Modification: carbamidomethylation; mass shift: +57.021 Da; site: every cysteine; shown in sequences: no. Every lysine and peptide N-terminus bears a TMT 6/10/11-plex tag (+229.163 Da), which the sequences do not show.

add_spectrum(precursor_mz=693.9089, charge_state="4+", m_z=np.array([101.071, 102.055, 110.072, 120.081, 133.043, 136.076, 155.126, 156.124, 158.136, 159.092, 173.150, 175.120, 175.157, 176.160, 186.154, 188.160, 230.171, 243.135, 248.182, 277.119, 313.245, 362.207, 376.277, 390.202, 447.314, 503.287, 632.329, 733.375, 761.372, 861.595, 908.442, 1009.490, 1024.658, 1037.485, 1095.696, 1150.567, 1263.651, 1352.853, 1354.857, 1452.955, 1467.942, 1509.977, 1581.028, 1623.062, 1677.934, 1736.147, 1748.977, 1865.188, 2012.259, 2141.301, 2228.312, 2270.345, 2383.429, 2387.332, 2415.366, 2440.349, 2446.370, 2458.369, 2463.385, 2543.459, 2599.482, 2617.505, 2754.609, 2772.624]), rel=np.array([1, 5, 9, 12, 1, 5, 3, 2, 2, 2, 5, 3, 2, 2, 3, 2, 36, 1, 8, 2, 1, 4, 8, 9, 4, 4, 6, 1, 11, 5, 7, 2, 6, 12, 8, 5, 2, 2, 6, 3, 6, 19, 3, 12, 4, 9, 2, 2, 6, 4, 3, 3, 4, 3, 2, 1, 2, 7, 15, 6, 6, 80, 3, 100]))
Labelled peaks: 376.277 -> y1; 447.314 -> y2; 861.595 -> y4; 1024.658 -> y5; 1095.696 -> y6; 1452.955 -> y7; 1509.977 -> y8; 1623.062 -> y9; 1736.147 -> y10; 1865.188 -> y11; 2012.259 -> y12; 2141.301 -> y13; 2270.345 -> y14; 2383.429 -> y15; 390.202 -> b1; 503.287 -> b2; 632.329 -> b3; 761.372 -> b4; 908.442 -> b5; 1037.485 -> b6; 1150.567 -> b7; 1263.651 -> b8; 1677.934 -> b10; 1748.977 -> b11; 362.207 -> a1; 733.375 -> a4; 1009.490 -> a6; 2772.624 -> prec; 102.055 -> immonium E; 120.081 -> immonium F; 133.043 -> immonium C(cam); 136.076 -> immonium Y; 230.171 -> cleaved tag
Potential peptides:
- CLEEFELLGKAYGKAK (0.99)
Mods: only the fixed ones | Formula: C116[13C]16H214N24[15N]4O33S | Intensity explained: 62% | Precursor neutral mass: 2771.606 Da | Order not shown by the fragments: G13-K14

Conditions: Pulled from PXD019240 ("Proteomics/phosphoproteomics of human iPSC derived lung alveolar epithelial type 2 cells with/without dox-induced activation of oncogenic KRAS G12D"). This one is from Homo sapiens. Recorded for this sample: strain: iPSC line with NKX2-1 GFP and SFTPC tdTomato reporters; material: iPSC-derived alveolar epithelial type 2 cells; genotype: doxycycline-inducible KRAS G12D in AAVS1; extract: whole proteome; tmt mix: doxycycline vs vehicle. The digestion used trypsin. Instrument | Q Exactive HF-X. Note that fragments of known charge are reported as if singly charged.